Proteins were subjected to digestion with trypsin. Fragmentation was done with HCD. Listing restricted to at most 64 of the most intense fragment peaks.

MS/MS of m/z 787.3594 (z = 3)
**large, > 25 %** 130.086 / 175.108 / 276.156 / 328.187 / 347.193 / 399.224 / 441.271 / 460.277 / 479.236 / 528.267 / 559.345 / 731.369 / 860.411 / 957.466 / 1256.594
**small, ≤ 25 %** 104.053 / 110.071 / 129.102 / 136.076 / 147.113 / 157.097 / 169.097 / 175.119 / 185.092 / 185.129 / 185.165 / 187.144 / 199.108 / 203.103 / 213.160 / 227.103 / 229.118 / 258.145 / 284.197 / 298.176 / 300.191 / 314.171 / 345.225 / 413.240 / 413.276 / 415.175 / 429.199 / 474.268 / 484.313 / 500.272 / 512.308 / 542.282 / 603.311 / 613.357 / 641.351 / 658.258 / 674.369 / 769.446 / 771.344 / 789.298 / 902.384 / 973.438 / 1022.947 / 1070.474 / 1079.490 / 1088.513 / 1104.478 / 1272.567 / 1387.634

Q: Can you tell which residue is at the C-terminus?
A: Residue: arginine (R).

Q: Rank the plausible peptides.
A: TTLNENYHMPAMPEGAEEGIR (prob. 0.99)

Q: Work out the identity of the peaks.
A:
ion	m/z
imm(M)	104.053
imm(H)	110.071
imm(Y)	136.076
a2	175.108
y1	175.119
b2-H2O	185.092
b2	203.103
b3-H2O	298.176
y3	345.225
NYH internal	415.175
EEGI internal	429.199
y4	474.268
y9++	479.236
y5	603.311
y7	731.369
y8	860.411
y9	957.466
b8	973.438
y18++	1022.947
y19++	1079.490
y10	1088.513
b9	1104.478
y12	1256.594
b11	1272.567
y13	1387.634

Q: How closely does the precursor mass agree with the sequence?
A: Taking 787.3597 as the calculated m/z, the error equals -0.4 ppm.